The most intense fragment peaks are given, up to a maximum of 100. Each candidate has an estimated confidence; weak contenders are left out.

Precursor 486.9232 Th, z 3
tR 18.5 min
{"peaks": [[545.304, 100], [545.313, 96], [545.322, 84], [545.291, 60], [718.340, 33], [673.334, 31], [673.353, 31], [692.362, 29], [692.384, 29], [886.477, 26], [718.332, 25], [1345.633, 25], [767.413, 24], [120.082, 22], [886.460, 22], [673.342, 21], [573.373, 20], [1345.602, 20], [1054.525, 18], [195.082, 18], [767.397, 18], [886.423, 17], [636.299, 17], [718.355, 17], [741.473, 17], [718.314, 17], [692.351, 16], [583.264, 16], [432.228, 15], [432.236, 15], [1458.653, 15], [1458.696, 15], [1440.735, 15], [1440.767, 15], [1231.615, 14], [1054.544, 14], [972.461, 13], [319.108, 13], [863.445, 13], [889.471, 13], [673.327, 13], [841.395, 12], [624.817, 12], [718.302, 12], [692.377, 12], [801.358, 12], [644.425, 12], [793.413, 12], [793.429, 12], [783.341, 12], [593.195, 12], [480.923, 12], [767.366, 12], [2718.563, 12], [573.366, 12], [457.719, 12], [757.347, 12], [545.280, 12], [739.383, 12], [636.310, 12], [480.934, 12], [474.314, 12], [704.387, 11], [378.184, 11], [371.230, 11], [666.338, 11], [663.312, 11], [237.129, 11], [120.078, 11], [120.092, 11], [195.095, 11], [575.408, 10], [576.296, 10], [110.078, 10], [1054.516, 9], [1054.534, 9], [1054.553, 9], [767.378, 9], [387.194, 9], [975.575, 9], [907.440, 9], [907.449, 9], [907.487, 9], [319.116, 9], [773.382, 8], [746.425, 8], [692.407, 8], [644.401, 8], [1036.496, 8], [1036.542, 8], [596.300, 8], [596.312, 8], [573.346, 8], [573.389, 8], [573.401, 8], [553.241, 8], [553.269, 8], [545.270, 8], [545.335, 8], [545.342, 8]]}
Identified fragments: y(5) (545.30) | y(12)²⁺ (673.33) | y(12) (1345.63) | immonium F (120.08) | y(11)-NH3 (1231.62) | y(8)-H2O (889.47) | y(11)²⁺ (624.82) | y(6) (692.38) | y(7) (793.41) | p-H2O³⁺ (480.92) | b(8)²⁺ (457.72) | a(7) (739.38) | b(6) (666.34) | y(9) (1054.53) | b(7) (767.38) | y(8) (907.45) | y(9)-H2O (1036.54) | y(10)²⁺ (596.30)
Assignment: LPGHFNTFGAERL [near certain]
Mods: none
Formula: C67H99N19O18
Monoisotopic mass: 1457.7415 Da
Precursor error: +4.3 ppm
Intensity explained: 20%
Bond coverage: 8 of 12
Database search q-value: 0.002
Protein: Acyl-coenzyme A thioesterase MBLAC2 (MBLAC2, Q68D91)
Location: 228-240
Organism: Homo sapiens
Precursor neutral mass: 1457.748 Da

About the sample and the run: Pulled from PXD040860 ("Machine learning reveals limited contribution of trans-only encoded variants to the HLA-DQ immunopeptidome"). Sample from Homo sapiens. Recorded for this sample: run type: fraction series; strain: IHW09093; material: HLA-homozygous B lymphoblastoid cells; medium: RPMI with 15% fetal bovine serum and sodium pyruvate; extract: HLA-DQ-bound peptides (SPVL3 antibody affinity eluate); fraction: RP-HPLC fraction 22. No protease digestion was performed before the peptides were measured. For these measurements the instrument was TripleTOF 5600.